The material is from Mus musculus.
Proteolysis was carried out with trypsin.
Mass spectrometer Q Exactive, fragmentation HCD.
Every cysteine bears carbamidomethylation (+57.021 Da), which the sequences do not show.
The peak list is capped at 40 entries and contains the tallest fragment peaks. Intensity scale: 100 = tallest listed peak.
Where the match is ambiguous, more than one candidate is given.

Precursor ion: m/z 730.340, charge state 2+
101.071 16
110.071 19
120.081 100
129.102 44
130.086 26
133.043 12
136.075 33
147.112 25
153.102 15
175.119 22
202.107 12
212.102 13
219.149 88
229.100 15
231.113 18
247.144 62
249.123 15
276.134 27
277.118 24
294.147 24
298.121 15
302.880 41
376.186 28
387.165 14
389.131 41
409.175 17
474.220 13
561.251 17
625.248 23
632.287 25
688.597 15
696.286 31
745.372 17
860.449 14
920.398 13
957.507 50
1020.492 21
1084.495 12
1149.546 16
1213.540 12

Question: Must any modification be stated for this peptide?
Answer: Yes, report oxidation on M11.

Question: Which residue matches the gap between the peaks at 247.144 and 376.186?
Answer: The gap comes to 129.042. The residue that fits is glutamate (E), residue mass 129.043.

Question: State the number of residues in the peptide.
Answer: 12 residues in total.

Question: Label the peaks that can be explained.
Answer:
* 101.071 = imm Q
* 120.081 = imm F
* 129.102 = y1-H2O
* 130.086 = y1-NH3
* 147.112 = y1
* 219.149 = a2
* 247.144 = b2
* 276.134 = int(FQ)
* 277.118 = y2-NH3
* 294.147 = y2
* 376.186 = b3
* 409.175 = y3
* 474.220 = y4-CH4SO
* 561.251 = y5-CH4SO
* 625.248 = y5
* 632.287 = y6-CH4SO
* 696.286 = y6
* 745.372 = y7-CH4SO
* 920.398 = y8-NH3
* 1020.492 = y9-CH4SO
* 1084.495 = y9
* 1149.546 = y10-CH4SO
* 1213.540 = y10

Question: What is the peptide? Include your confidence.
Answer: VFEFQLASEDM[Oxidation]K, probability 99%

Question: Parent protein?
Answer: 3-alpha-hydroxysteroid dehydrogenase type 1 (Akr1c14, Q91WT7), residues 283 to 294.

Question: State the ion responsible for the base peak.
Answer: At m/z 120.081 the ion is imm F, which denotes the immonium ion of phenylalanine.